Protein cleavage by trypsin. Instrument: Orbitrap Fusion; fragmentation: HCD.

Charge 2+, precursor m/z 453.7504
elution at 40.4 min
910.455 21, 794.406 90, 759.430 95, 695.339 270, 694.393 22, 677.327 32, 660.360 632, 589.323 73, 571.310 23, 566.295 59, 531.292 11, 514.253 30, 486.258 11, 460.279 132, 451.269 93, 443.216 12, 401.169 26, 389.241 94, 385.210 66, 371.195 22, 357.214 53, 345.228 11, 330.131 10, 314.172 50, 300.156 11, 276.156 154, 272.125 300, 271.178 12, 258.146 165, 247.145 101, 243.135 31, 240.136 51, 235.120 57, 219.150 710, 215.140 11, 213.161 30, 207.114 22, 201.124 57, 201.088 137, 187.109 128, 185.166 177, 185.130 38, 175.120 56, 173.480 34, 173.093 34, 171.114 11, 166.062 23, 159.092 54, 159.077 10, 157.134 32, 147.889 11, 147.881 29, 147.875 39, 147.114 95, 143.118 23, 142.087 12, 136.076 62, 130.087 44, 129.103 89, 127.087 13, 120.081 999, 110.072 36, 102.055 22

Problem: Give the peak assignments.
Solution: 120.081 (immonium F) | 219.150 (a2) | 660.360 (y6) | 272.125 (int AEA) | 258.146 (y2-H2O) | 276.156 (y2) | 201.088 (int AE) | 460.279 (y4) | 247.145 (b2) | 759.430 (y7) | 147.114 (y1) | 389.241 (y3) | 129.103 (y1-H2O) | 589.323 (y5) | 385.210 (int AEAL) | 314.172 (int EAL) | 130.087 (y1-NH3) | 185.130 (int AL) | 173.093 (int AE-CO) | 157.134 (int AL-CO) | 243.135 (int LE) | 143.118 (int VA-CO) | 571.310 (y5-H2O) | 371.195 (int VAEA) | 102.055 (immonium E) | 443.216 (int EALE) | 215.140 (int LE-CO) | 171.114 (int VA) | 300.156 (int VAE)

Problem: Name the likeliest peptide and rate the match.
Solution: FVAEALEK 99%
Looks chimeric with: LVEDYLR, 2+, precursor 454.25. Ions: 175.120 (y1) | 213.161 (b2) | 451.269 (y3) | 566.295 (y4) | 695.339 (y5) | 794.406 (y6)